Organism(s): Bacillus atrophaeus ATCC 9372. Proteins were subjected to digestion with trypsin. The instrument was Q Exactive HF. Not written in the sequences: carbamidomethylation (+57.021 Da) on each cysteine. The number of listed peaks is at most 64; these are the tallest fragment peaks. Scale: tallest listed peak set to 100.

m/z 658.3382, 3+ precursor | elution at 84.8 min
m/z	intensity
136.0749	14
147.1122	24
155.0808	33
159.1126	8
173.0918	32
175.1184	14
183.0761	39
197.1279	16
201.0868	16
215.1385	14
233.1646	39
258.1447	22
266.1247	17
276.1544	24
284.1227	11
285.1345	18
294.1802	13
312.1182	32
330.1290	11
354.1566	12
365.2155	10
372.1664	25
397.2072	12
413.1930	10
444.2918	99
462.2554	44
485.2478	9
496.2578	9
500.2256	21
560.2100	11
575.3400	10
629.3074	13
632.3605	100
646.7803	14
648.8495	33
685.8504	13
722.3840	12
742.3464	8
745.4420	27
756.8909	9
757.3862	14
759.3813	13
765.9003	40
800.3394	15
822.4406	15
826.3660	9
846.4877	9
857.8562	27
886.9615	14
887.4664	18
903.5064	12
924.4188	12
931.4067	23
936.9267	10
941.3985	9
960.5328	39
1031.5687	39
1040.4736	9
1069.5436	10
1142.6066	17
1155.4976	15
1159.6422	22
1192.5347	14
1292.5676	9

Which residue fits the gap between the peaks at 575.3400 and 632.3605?
The peaks are 57.0205 apart, matching glycine (G) with residue mass 57.0215.

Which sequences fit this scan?
- EAEISFHQAGGTIGISVEK (99%)

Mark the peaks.
147.1122  y1
276.1544  y2
462.2554  y4
575.3400  y5
632.3605  y6
745.4420  y7
846.4877  y8
903.5064  y9
960.5328  y10
1031.5687  y11
1159.6422  y12
648.8495  y13++
722.3840  y14++
765.9003  y15++
822.4406  y16++
886.9615  y17++
201.0868  b2
330.1290  b3
258.1447  y2-H2O
1142.6066  y12-NH3
756.8909  y15-H2O++
757.3862  y15-NH3++
183.0761  b2-H2O
312.1182  b3-H2O
924.4188  b8-H2O
173.0918  a2
197.1279  internal TI-H2O
215.1385  internal TI
266.1247  internal HQ
285.1345  internal FH
354.1566  internal SFH-H2O
372.1664  internal SFH
413.1930  internal FHQ
485.2478  internal ISFH
500.2256  internal SFHQ
887.4664  y17++ 13C

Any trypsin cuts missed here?
It has none.